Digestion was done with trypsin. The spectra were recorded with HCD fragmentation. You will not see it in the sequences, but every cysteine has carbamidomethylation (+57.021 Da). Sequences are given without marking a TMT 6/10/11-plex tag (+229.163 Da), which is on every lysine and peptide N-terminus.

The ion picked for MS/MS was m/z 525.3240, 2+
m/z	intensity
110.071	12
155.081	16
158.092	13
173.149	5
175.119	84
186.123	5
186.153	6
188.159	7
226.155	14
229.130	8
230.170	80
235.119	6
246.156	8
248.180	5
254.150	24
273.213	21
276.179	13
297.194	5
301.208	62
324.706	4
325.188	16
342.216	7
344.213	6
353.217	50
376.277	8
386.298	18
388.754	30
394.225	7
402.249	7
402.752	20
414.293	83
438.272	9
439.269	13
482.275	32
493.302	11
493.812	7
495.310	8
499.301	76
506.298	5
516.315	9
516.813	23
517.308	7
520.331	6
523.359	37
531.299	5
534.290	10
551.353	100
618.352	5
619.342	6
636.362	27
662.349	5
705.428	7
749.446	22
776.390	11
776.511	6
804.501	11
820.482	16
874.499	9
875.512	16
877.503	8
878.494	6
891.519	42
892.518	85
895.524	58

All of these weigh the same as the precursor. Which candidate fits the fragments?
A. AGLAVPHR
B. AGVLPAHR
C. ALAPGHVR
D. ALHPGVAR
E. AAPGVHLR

It's D: ALHPGVAR.

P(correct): 99%
Matched peaks: 551.353 b3 | 175.119 y1 | 414.293 b2 | 230.170 tag ion | 499.301 y5 | 301.208 b1 | 353.217 b5++ | 523.359 a3 | 482.275 y5-NH3 | 636.362 y6 | 254.150 int PGV | 516.813 prec-NH3++ | 749.446 y7 | 273.213 a1 | 402.752 b6++ | 386.298 a2 | 325.188 int PGVA | 155.081 int PG | 158.092 y1-NH3 | 110.071 H immonium | 804.501 b6 | 438.272 b7++ | 246.156 y2 | 229.130 y2-NH3 | 402.249 y4 | 705.428 b5 | 235.119 int HP | 344.213 b5-H2O++ | 324.706 b4++